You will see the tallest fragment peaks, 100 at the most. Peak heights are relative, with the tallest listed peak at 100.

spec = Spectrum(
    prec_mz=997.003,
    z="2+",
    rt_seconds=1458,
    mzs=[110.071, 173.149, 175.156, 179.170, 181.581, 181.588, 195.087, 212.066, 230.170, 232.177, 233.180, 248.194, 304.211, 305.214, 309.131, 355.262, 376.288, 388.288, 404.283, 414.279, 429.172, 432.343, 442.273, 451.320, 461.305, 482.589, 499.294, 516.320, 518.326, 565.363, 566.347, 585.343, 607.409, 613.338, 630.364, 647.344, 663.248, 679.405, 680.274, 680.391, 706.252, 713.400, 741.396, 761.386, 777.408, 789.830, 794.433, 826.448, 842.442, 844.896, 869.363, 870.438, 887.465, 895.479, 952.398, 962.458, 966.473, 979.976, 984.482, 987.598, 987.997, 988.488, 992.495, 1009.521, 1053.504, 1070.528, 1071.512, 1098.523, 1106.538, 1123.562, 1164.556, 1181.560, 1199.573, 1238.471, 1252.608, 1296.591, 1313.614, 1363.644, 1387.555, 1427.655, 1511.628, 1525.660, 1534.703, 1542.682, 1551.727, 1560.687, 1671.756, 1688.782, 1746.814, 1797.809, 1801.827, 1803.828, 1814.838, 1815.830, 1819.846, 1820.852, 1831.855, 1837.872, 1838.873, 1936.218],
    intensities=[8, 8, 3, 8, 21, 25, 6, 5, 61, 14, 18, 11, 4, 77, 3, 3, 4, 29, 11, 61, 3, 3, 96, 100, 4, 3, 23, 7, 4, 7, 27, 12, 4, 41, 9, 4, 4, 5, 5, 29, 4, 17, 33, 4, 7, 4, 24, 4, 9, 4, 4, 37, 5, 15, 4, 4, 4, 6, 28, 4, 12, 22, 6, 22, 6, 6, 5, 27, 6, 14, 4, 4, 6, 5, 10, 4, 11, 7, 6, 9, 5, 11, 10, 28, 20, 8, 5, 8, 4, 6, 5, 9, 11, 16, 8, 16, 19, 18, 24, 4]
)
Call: [+304.2071]-HGNQENNTNNDK[+304.2071]
Estimated confidence: confident
PTMs: a TMTpro tag on the N-terminus and a TMTpro tag on K12; Formula: C68[13C]14H131N23[15N]4O30; Calculated monoisotopic mass: 1991.9906 Da; Explained intensity: 62%; Cleavages seen: 11 of 11; From protein: Uncharacterized protein (PF3D7_1105300, Q8IIU9); Protein positions: 156-167; Observed mass: 1991.991 Da; Order taken from the database: none
Interpreted peaks: 451.320 y1, 442.273 b1, 305.214 whole tag, 414.279 a1, 613.338 b3, 870.438 b5, 741.396 b4, 680.391 y3, 984.482 b6, 1542.682 b11, 1098.523 b7, 566.347 y2, 794.433 y4, 499.294 b2, 988.488 parent-NH3²⁺, 1009.521 y6, 1551.727 y11, 713.400 a4, 895.479 y5, 1123.562 y7, 585.343 a3, 987.997 parent-H2O²⁺, 1525.660 b11-NH3, 1313.614 b9, 1252.608 y8, 1534.703 y11-NH3, 842.442 a5, 1427.655 b10, 110.071 H immonium, 1363.644 y9-NH3, 777.408 y4-NH3, 1199.573 b8, 992.495 y6-NH3, 1070.528 a7, 1106.538 y7-NH3, 966.473 b6-H2O, 1181.560 b8-H2O, 1296.591 b9-NH3, 429.172 int. GNQE

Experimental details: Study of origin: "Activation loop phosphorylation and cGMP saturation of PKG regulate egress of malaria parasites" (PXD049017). Origin (species): Plasmodium falciparum 3D7. Recorded for this sample: strain: 3D7; material: schizonts; treatment: compound 2 for 2 h then washout for 15 min; extract: phosphopeptides (SMOAC TiO2 and Fe-NTA), high pH reversed-phase fraction; tmt mix: PKG-GFP control, pkg T695A and pkg T695E lines (rapamycin treated), 3 biological x 2 technical replicates; fraction: 4. The peptides come from proteins digested with trypsin. The fragmentation method was HCD, and the measurements were made on Orbitrap Eclipse.